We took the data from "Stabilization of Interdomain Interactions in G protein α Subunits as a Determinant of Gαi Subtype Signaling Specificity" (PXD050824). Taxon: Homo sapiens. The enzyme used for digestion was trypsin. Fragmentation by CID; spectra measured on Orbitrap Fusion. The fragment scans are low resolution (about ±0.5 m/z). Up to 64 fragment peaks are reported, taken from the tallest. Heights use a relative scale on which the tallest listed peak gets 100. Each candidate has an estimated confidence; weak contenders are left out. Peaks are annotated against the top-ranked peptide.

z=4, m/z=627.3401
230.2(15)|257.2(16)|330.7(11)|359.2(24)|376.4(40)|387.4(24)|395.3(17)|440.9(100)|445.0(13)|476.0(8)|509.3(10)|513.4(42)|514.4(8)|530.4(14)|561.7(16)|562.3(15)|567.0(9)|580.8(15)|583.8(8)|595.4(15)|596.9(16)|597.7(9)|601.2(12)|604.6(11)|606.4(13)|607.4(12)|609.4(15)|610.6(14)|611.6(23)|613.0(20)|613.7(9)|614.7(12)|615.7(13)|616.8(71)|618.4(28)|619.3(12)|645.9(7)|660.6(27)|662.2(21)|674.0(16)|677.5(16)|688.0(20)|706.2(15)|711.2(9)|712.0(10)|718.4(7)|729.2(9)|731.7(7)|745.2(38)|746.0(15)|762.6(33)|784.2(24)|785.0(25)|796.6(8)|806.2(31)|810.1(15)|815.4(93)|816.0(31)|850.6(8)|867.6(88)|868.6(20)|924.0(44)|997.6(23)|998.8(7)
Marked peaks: 376.4 (y1), 513.4 (y2), 660.6 (y3), 445.0 (y5++), 567.0 (y7++), 674.0 (y9++), 395.3 (b3++), 688.0 (b8++), 745.2 (b9++), 810.1 (b10++), 867.6 (b11++), 924.0 (b12++), 997.6 (b13++), 850.6 (y12-H2O++), 514.4 (y2 isotope)
What it could be:
- (tmt)-SK(tmt)DQNETLDEDLFHK(tmt): 0.99
Chemical formula: C101[13C]12H179N24[15N]3O36; Calculated monoisotopic mass: 2505.3320 Da; Share of listed intensity explained: 30%; Cleavages seen: 9 of 14; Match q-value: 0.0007; Protein's organism: Homo sapiens